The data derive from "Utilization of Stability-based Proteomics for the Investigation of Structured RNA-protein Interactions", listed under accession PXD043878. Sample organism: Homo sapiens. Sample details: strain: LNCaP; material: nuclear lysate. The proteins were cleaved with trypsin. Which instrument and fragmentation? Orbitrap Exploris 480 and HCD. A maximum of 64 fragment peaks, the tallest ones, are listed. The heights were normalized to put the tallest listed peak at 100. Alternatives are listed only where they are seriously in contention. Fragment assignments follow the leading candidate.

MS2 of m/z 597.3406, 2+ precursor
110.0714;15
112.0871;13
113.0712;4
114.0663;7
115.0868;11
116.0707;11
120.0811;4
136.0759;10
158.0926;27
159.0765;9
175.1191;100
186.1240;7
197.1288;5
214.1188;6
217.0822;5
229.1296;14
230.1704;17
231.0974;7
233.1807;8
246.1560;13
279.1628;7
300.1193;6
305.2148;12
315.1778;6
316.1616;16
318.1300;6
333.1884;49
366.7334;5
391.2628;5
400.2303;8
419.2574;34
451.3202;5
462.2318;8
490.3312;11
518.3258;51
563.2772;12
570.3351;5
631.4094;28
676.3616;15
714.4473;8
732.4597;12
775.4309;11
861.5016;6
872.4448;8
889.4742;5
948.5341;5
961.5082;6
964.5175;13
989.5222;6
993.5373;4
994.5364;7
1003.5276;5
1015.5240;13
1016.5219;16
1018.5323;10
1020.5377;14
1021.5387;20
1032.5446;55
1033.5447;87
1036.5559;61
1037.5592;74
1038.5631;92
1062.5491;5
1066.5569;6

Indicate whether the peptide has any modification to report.
Yes. Present: a TMTpro tag on the N-terminus.

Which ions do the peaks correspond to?
imm. R-NH3 (112.09) | y1-NH3 (158.09) | y1 (175.12) | y2-NH3 (229.13) | y2 (246.16) | int(TES-H2O) (300.12) | tag ion (305.21) | y3-H2O (315.18) | y3-NH3 (316.16) | int(TES) (318.13) | y3 (333.19) | a1 (391.26) | b1 (419.26) | y4 (462.23) | a2 (490.33) | b2 (518.33) | y5 (563.28) | b3 (631.41) | y6 (676.36) | b4-H2O (714.45) | b4 (732.46) | y7 (775.43) | b5 (861.50) | b6 (948.53)

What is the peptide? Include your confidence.
[TMTpro]-NVLTESAR
Match confidence: near certain

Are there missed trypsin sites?
Zero.

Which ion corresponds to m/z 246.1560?
The annotation at m/z 246.1560 is y2, which stands for the last 2 residues (AR), charge 1+.